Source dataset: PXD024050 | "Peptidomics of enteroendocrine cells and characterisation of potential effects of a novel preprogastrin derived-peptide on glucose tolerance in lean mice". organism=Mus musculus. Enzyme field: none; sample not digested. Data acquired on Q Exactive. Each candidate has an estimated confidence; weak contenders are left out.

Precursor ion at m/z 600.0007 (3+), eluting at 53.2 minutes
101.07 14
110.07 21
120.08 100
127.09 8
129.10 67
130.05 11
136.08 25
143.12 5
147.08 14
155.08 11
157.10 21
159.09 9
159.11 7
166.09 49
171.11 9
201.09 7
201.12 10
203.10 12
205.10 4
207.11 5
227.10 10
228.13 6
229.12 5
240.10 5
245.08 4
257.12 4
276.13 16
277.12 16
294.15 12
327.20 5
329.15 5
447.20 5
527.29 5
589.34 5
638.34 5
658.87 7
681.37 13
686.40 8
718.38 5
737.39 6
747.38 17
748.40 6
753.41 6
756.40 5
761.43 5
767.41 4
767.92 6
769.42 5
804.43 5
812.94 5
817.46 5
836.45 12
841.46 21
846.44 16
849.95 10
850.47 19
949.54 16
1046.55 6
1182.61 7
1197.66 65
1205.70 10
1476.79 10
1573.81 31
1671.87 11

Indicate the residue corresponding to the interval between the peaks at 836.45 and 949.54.
With a residue mass of 113.08, leucine or isoleucine (L/I) matches the gap of 113.09.

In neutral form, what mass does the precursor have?
Using (m/z − 1.00728) × 3, the mass is 1796.980 Da.

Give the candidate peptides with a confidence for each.
VGLGVSHSVLKQVAEQF (confidence 99%)

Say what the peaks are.
ion	m/z
Q immonium	101.07
H immonium	110.07
F immonium	120.08
a2	129.10
internal-GL-CO	143.12
b2	157.10
y1	166.09
internal-GL	171.11
internal-AE	201.09
internal-QV	228.13
y2-H2O	276.13
y2-NH3	277.12
y2	294.15
b4	327.20
internal-AEQ	329.15
b8	737.39
y14-NH3²⁺	756.40
y15-NH3²⁺	812.94
b9	836.45
y16-NH3²⁺	841.46
y16²⁺	849.95
b10	949.54
b12	1205.70

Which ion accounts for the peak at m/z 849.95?
What appears at m/z 849.95 is y16²⁺, namely the last 16 residues (GLGVSHSVLKQVAEQF), charge 2+.

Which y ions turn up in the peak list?
y1, y2 and y16.